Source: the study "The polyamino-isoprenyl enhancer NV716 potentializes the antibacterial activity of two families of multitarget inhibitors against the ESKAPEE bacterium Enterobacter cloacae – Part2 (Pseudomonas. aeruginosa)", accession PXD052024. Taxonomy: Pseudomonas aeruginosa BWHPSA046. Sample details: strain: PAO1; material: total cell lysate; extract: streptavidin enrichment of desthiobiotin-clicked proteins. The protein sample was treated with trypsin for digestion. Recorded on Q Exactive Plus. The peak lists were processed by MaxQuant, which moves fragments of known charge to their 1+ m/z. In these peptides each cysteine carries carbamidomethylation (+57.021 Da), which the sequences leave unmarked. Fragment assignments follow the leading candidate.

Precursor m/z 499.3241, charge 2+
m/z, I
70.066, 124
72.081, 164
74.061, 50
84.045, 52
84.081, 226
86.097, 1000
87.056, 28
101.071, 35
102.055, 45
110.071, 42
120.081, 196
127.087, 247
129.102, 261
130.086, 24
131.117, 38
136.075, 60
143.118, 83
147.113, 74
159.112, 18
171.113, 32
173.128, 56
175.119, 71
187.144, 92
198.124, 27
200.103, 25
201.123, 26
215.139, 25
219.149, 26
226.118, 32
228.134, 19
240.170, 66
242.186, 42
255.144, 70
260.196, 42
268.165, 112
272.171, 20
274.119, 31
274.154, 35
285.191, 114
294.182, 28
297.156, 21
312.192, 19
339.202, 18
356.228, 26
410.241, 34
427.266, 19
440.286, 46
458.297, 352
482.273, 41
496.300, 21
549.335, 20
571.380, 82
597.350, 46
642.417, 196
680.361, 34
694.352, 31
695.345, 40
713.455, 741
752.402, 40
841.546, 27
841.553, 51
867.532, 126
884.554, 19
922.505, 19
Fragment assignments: 147.113 = y(1) +K, 260.196 = y(2) +L, 458.297 = y(4) +PT, 571.380 = y(5) +L, 642.417 = y(6) +A, 713.455 = y(7) +A, 884.554 = y(8) +K[+43.0058], 285.191 = b(2) +IK[+43.0058], 356.228 = b(3) +A, 427.266 = b(4) +A, 129.102 = y(1)-H2O, 130.086 = y(1)-NH3, 242.186 = y(2)-H2O, 440.286 = y(4)-H2O, 867.532 = y(8)-NH3, 268.165 = b(2)-NH3, 339.202 = b(3)-NH3, 410.241 = b(4)-NH3, 187.144 = int(TL-CO), 215.139 = int(TL), 294.182 = int(LPT-H2O), 312.192 = int(LPT), 70.066 = immonium P, 74.061 = immonium T, 84.081 = immonium K-NH3, 86.097 = immonium L/I
Suggested sequence: IK[+43.0058]AALPTLK 90%
Mods: carbamylation on K2
Chemical formula: C46H84N12O12
Calculated monoisotopic mass: 996.6332 Da
Error: +0.5 ppm
From protein: Phosphoglycerate kinase (pgk, Q9I5Y4)
Order not fixed by the main ion series: P6-T7